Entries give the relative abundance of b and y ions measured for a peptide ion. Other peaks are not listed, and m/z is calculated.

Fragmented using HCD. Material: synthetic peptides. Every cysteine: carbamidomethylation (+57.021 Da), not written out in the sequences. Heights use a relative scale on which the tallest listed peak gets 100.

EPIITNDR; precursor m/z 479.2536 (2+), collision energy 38
<peaks>
175.1190   47.0 <y1+>
227.1026   5.2 <b2+>
404.1888   12.0 <y3+>
505.2365   100.0 <y4+>
618.3206   68.5 <y5+>
731.4046   29.5 <y6+>
</peaks>

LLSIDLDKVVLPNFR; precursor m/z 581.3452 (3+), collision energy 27
<peaks>
175.1190   0.6 <y1+>
227.1754   15.5 <b2+>
267.1452   3.9 <y4++>
314.2074   2.7 <b3+>
322.1874   0.3 <y2+>
323.6872   1.4 <y5++>
436.2303   1.0 <y3+>
449.7658   0.2 <b8++>
486.8031   1.6 <y8++>
499.3000   0.8 <b9++>
533.2831   24.1 <y4+>
542.3184   0.9 <b5+>
548.8342   0.5 <b10++>
600.8586   2.9 <y10++>
646.3671   12.0 <y5+>
655.4025   0.3 <b6+>
658.3721   9.3 <y11++>
714.9141   7.3 <y12++>
745.4355   12.6 <y6+>
758.4301   100.0 <y13++>
770.4294   0.7 <b7+>
784.4583   0.5 <b14++>
814.9722   16.8 <y14++>
844.5040   5.9 <y7+>
898.5244   2.1 <b8+>
972.5989   1.6 <y8+>
997.5928   4.3 <b9+>
1087.6259   1.6 <y9+>
1096.6613   3.8 <b10+>
1209.7454   0.6 <b11+>
1315.7368   0.3 <y11+>
</peaks>

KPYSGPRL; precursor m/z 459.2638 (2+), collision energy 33
<peaks>
132.1019   1.9 <y1+>
226.1550   5.7 <b2+>
346.6899   0.7 <y6++>
385.2558   1.4 <y3+>
389.2183   1.5 <b3+>
393.7165   3.8 <b7++>
395.2163   15.4 <y7++>
442.2773   5.9 <y4+>
529.3093   30.4 <y5+>
533.2719   0.5 <b5+>
630.3246   0.4 <b6+>
692.3726   41.1 <y6+>
789.4254   100.0 <y7+>
</peaks>

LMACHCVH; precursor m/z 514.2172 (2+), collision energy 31
<peaks>
156.0768   59.1 <y1+>
245.1318   40.0 <b2+>
255.1452   6.1 <y2+>
276.6210   9.5 <y4++>
316.1689   7.2 <b3+>
356.6363   20.5 <y5++>
392.1549   58.0 <y6++>
415.1758   26.4 <y3+>
457.6751   71.8 <y7++>
552.2347   38.6 <y4+>
613.2585   4.4 <b5+>
712.2654   27.7 <y5+>
773.2891   11.5 <b6+>
783.3025   100.0 <y6+>
872.3575   10.4 <b7+>
914.3430   19.6 <y7+>
</peaks>

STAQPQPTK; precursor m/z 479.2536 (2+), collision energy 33
<peaks>
147.1128   15.8 <y1+>
189.0870   28.6 <b2+>
248.1605   8.0 <y2+>
260.1241   3.0 <b3+>
285.6659   1.4 <y5++>
345.2133   100.0 <y3+>
388.1827   2.7 <b4+>
473.2718   3.5 <y4+>
570.3246   88.1 <y5+>
698.3832   4.1 <y6+>
769.4203   24.1 <y7+>
</peaks>

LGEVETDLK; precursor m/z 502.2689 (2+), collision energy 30
<peaks>
147.1128   60.2 <y1+>
171.1128   53.2 <b2+>
260.1969   32.0 <y2+>
300.1554   35.4 <b3+>
476.2715   18.4 <y4+>
605.3141   35.5 <y5+>
704.3825   41.8 <y6+>
833.4251   24.6 <y7+>
890.4465   100.0 <y8+>
</peaks>

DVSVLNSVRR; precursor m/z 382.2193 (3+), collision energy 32
<peaks>
175.1190   45.2 <y1+>
215.1026   7.0 <b2+>
259.1639   1.4 <y4++>
316.1854   5.0 <y5++>
331.2201   1.3 <y2+>
372.7274   27.5 <y6++>
422.2616   15.4 <y7++>
430.2885   1.6 <y3+>
465.7776   100.0 <y8++>
515.3118   1.2 <y9++>
517.3205   3.8 <y4+>
631.3634   9.3 <y5+>
744.4475   7.4 <y6+>
</peaks>

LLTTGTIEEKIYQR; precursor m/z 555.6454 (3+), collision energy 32
<peaks>
175.1190   3.1 <y1+>
227.1754   20.7 <b2+>
303.1775   2.6 <y2+>
328.2231   2.4 <b3+>
354.2136   1.4 <y5++>
418.7349   2.2 <y6++>
466.2408   16.7 <y3+>
483.2562   2.2 <y7++>
539.7982   6.4 <y8++>
579.3250   14.6 <y4+>
590.3220   8.4 <y9++>
618.8328   30.7 <y10++>
669.3566   29.9 <y11++>
707.4199   12.2 <y5+>
719.8804   100.0 <y12++>
776.4225   14.3 <y13++>
836.4625   15.7 <y6+>
965.5051   24.9 <y7+>
1078.5891   9.4 <y8+>
1179.6368   2.7 <y9+>
1236.6583   8.3 <y10+>
1337.7059   1.4 <y11+>
</peaks>